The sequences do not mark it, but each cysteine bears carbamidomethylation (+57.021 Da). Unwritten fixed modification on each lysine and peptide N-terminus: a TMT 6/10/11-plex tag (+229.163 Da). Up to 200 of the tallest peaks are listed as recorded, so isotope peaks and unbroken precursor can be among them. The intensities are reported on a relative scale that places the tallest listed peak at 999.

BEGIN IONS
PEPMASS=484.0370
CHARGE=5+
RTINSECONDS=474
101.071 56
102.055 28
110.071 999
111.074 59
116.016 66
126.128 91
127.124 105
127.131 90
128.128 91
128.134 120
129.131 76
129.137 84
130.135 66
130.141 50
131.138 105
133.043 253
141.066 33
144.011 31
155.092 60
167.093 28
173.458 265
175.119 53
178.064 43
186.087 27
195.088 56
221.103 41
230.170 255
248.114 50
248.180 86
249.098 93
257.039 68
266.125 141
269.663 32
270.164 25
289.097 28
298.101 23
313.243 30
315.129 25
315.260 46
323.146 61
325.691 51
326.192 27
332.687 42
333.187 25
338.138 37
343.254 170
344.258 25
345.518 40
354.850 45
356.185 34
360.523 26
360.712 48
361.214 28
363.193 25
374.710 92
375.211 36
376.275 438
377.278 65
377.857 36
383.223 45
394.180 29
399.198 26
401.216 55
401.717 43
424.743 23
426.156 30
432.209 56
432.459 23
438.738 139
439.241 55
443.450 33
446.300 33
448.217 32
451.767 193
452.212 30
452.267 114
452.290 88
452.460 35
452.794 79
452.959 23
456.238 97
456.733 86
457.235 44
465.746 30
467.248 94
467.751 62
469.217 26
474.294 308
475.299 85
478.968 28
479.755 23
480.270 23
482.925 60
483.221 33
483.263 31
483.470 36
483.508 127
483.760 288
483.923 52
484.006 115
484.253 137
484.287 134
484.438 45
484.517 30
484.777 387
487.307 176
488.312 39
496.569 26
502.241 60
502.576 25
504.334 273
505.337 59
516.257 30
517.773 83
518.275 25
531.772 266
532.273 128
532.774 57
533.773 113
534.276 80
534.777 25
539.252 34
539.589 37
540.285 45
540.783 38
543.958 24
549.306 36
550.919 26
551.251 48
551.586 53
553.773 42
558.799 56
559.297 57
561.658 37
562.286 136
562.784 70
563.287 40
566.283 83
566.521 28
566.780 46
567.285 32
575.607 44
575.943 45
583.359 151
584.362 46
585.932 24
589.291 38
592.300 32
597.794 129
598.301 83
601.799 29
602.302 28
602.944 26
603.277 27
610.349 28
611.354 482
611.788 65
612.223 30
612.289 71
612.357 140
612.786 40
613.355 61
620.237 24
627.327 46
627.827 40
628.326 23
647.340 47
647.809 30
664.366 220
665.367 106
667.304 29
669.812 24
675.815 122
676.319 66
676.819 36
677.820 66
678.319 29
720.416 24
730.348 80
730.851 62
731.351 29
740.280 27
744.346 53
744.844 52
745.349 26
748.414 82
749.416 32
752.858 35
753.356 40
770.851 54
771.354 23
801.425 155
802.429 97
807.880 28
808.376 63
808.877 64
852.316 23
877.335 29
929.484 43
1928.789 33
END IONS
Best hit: LMHHQGECAGHQHCQK - 99%
Elemental formula: C94[13C]8H160N32[15N]2O28S3; Explained intensity: 60%; Bonds covered: 15 of 15; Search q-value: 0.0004; From protein: F-actin-capping protein subunit alpha-3 (CAPZA3, Q96KX2); Location: 43-58; Residues whose order the peaks leave open: none
Identified fragments:
mz,ion
101.071,immonium Q
102.055,immonium E
110.071,immonium H
111.074,immonium H isotope
126.128,reporter ion
127.124,reporter ion
127.131,reporter ion
128.128,reporter ion
128.134,reporter ion
129.131,reporter ion
129.137,reporter ion
130.135,reporter ion
130.141,reporter ion
131.138,reporter ion
133.043,immonium C(cam)
167.093,internal GH-CO
186.087,internal QG
195.088,internal GH
230.170,cleaved tag
266.125,internal HQ
289.097,internal CQ
315.129,internal QGE
315.260,a1
323.146,internal HQG
332.687,y3++
333.187,y3++ isotope
343.254,b1
344.258,b1 isotope
354.850,b7+++
356.185,y6+++
374.710,b4++
375.211,b4++ isotope
376.275,y1
377.278,y1 isotope
394.180,internal AGHQ
401.216,y4++
401.717,y4++ isotope
426.156,internal QHC
438.738,b5++
439.241,b5++ isotope
446.300,a2
452.212,y9+++
456.733,y5-NH3++
457.235,y5-NH3++ isotope
467.248,b6++
467.751,b6++ isotope
474.294,b2
475.299,b2 isotope
487.307,y2-NH3
488.312,y2-NH3 isotope
496.569,b11+++
504.334,y2
505.337,y2 isotope
531.772,b7++
532.273,b7++ isotope
532.774,b7++ 2nd isotope
533.773,y6++
534.276,y6++ isotope
534.777,y6++ 2nd isotope
539.252,b12+++
539.589,b12+++ isotope
553.773,y7-NH3++
562.286,y7++
562.784,y7++ isotope
563.287,y7++ 2nd isotope
583.359,a3
584.362,a3 isotope
589.291,y8-NH3++
611.354,b3
611.788,b8++
612.289,b8++ isotope
612.786,b8++ 2nd isotope
647.340,y3-NH3
664.366,y3
665.367,y3 isotope
667.304,b10-NH3++
675.815,b10++
676.319,b10++ isotope
676.819,b10++ 2nd isotope
677.820,y9++
678.319,y9++ isotope
720.416,a4
744.346,b11++
744.844,b11++ isotope
745.349,b11++ 2nd isotope
748.414,b4
749.416,b4 isotope
770.851,y11++
771.354,y11++ isotope
801.425,y4
802.429,y4 isotope
808.376,b12++
808.877,b12++ isotope
929.484,y5

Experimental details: The sample was obtained from Homo sapiens. enzyme=trypsin. Fragmentation was carried out by HCD, with Orbitrap Fusion as the instrument.